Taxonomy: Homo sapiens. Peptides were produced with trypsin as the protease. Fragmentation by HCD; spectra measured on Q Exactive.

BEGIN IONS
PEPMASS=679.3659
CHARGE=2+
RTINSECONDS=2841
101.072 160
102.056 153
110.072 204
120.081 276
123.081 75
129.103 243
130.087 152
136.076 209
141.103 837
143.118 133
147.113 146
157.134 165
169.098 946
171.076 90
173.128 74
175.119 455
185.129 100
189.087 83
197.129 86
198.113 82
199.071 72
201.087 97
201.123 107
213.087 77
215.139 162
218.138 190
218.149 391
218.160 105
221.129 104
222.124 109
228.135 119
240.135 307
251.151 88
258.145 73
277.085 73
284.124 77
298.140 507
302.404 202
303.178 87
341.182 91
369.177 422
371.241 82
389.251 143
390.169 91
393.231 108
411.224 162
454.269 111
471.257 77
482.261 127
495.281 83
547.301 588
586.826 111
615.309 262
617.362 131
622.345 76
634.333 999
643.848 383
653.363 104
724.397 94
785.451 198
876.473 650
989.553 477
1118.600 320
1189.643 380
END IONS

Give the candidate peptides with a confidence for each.
#1 APAELK[+114.0429]SPFQR 99%

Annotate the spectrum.
ion	m/z
y5	634.33
b2	169.10
a2	141.10
y6	876.47
y4	547.30
internal PAE	298.14
y7	989.55
y1	175.12
b4	369.18
y10^2	643.85
y9	1189.64
y8	1118.60
b3	240.14
imm F	120.08
internal PAEL	411.22
imm Q	101.07
imm E	102.06
b5	482.26
a5	454.27
b3-H2O	222.12
internal PAELK[+114.0429]	653.36
internal AE	201.09
b6	724.40
a4	341.18
y2	303.18
y7^2	495.28